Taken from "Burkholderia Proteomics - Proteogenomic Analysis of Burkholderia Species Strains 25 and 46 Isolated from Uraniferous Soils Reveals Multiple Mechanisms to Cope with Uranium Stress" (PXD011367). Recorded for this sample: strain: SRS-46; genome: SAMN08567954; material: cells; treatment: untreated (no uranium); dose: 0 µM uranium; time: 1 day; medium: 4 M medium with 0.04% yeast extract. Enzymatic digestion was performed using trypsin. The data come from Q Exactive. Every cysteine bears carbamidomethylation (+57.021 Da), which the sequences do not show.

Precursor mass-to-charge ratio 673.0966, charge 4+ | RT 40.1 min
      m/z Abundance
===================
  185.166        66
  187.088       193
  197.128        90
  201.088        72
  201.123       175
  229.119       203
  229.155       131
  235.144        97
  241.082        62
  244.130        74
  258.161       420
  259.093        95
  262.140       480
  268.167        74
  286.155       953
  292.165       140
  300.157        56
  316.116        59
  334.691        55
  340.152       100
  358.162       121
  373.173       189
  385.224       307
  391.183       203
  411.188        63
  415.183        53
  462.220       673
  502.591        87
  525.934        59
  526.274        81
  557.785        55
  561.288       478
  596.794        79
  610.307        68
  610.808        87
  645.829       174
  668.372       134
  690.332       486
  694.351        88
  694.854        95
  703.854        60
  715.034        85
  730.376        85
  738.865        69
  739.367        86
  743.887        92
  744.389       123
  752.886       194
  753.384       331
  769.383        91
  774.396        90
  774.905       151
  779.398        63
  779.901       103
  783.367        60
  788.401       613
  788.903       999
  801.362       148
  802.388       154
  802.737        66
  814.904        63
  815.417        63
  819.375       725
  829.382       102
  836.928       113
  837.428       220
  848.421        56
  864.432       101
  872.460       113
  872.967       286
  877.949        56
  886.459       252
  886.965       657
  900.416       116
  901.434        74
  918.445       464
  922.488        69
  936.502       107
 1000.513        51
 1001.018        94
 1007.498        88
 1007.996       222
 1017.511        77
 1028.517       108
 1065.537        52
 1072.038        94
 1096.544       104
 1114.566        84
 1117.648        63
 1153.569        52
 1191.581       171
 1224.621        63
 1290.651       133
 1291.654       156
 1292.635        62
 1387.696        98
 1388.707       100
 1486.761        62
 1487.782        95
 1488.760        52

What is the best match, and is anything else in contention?
VWVYKGDTLGRNDAPVVEEVAEDK (very high, 99%)

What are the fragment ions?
{"y3-H2O++": 187.088, "PV internal": 197.128, "AE internal": 201.088, "VE-CO internal": 201.123, "VE internal": 229.119, "EE-H2O internal": 241.082, "y2-H2O+": 244.130, "a2+": 258.161, "EE internal": 259.093, "y2+": 262.140, "APV internal": 268.167, "b2+": 286.155, "YK internal": 292.165, "EVA internal": 300.157, "AED internal": 316.116, "VEE-H2O internal": 340.152, "VEE internal": 358.162, "y3-H2O+": 373.173, "b3+": 385.224, "y3+": 391.183, "VAED internal": 415.183, "y4+": 462.220, "b14+++": 525.934, "y10++": 557.785, "y5+": 561.288, "y6+": 690.332, "b13++": 752.886, "b13++ isotope": 753.384, "b14-H2O++": 779.398, "b14-H2O++ isotope": 779.901, "b14++": 788.401, "b14++ isotope": 788.903, "y7-H2O+": 801.362, "y7+": 819.375, "b15++": 836.928, "b15++ isotope": 837.428, "b16-NH3++": 877.949, "b16++": 886.459, "y8+": 918.445, "b18++": 1000.513, "b18++ isotope": 1001.018, "y19++": 1007.498, "y9+": 1017.511, "y10-H2O+": 1096.544, "y10+": 1114.566}

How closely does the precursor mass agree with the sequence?
+6.6 ppm, based on a calculated m/z of 673.0922.